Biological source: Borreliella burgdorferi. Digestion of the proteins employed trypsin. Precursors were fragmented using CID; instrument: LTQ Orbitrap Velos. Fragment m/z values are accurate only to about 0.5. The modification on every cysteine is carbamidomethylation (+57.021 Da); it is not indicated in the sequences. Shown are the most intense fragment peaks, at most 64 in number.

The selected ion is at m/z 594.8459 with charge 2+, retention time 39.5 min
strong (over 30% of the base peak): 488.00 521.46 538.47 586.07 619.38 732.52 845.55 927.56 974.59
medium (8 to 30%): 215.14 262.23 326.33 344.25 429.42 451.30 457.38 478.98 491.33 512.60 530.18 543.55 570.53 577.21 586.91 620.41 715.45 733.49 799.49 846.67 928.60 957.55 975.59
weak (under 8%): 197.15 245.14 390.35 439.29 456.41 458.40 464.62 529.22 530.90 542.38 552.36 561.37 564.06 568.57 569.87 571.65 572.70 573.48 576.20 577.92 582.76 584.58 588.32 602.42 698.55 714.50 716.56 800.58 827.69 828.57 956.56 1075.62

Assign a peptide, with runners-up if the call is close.
  ITEIIKTKNE (confidence 99%)

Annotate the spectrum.
197.15 b2-H2O; 215.14 b2; 245.14 y2-NH3; 262.23 y2; 326.33 b3-H2O; 344.25 b3; 390.35 y3; 439.29 b4-H2O; 457.38 b4; 458.40 b4 M+1; 478.98 y8-H2O 2+; 488.00 y8 2+; 491.33 y4; 521.46 b9 2+; 538.47 y9 2+; 542.38 a5; 552.36 b5-H2O; 570.53 b5; 571.65 b5 M+1; 586.07 p-H2O 2+; 602.42 y5-NH3; 619.38 y5; 620.41 y5 M+1; 698.55 b6; 714.50 y6-H2O; 715.45 y6-NH3; 716.56 y6-NH3 M+1; 732.52 y6; 733.49 y6 M+1; 799.49 b7; 800.58 b7 M+1; 828.57 y7-NH3; 845.55 y7; 846.67 y7 M+1; 927.56 b8; 928.60 b8 M+1; 956.56 y8-H2O; 957.55 y8-NH3; 974.59 y8; 975.59 y8 M+1; 1075.62 y9

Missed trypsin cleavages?
2, C-terminal to K6 and K8.

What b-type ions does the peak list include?
b2, b3, b4, b5, b6, b7, b8 and b9.